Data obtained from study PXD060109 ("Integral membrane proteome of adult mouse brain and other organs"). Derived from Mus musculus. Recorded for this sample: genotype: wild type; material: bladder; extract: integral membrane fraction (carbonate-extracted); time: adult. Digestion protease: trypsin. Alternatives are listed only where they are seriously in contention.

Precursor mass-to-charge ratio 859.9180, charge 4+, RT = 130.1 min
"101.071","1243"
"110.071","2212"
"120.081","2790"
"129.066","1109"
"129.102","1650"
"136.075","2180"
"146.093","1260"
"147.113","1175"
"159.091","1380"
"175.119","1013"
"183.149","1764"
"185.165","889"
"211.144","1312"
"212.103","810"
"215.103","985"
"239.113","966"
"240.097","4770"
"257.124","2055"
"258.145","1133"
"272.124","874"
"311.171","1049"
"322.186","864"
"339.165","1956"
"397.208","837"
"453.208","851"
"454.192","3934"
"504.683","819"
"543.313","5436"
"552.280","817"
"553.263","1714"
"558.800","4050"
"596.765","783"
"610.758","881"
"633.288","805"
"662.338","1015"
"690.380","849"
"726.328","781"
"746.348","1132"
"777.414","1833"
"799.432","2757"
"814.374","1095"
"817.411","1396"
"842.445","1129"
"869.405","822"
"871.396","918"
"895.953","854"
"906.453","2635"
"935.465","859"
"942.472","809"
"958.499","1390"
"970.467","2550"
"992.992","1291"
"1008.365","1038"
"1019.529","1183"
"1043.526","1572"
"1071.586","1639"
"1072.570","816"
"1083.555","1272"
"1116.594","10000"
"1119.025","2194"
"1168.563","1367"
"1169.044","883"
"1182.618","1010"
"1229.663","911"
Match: QQVDVFDGVLVC[Trioxidation]TGHHTDAHLPLESFPGIEK, 0.40
Neutral mass: 3435.643 Da
Peak identities:
147.11,y1
543.31,y5
690.38,y6
777.41,y7
906.45,y8
1019.53,y9
1116.59,y10
558.80,y10(2+)
1229.66,y11
895.95,y16(2+)
992.99,y18(2+)
662.34,y18(3+)
1043.53,y19(2+)
1119.03,y20(2+)
746.35,y20(3+)
1168.56,y21(2+)
257.12,b2
129.10,y1-H2O
258.15,y2-H2O
239.11,b2-H2O
240.10,b2-NH3
339.17,b3-NH3
453.21,b4-H2O
454.19,b4-NH3
552.28,b5-H2O
553.26,b5-NH3
814.37,b7-H2O
871.40,b8-H2O
970.47,b9-H2O
1083.56,b10-H2O
1182.62,b11-H2O
101.07,a1
183.15,int. LP-CO
211.14,int. LP
215.10,int. VD
272.12,int. DGV
322.19,int. AHL
397.21,int. PGIE
110.07,Imm-H
120.08,Imm-F